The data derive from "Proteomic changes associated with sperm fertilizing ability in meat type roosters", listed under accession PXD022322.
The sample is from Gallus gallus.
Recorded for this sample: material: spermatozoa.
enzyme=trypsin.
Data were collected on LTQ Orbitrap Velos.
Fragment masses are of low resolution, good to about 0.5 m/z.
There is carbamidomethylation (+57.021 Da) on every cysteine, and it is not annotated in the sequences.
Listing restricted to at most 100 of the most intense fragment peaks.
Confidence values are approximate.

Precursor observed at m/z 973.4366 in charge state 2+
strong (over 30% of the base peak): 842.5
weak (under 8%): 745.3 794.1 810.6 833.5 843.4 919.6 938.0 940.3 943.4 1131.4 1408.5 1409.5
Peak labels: [(794.1, "y13^2"), (842.5, "y14^2"), (919.6, "y7"), (1408.5, "b12"), (1409.5, "b12 isotope")]
Likeliest peptide: YVPPPFNPDM(ox)FSFDEK
Conf.: highly likely
Modifications: oxidation on M10
Calculated mass: 1944.8604 Da
Precursor mass error: -0.9 ppm
Share of listed intensity explained: 85%
Backbone bonds with an ion: 4 of 15
Protein's organism: Gallus gallus
Precursor neutral mass: 1944.859 Da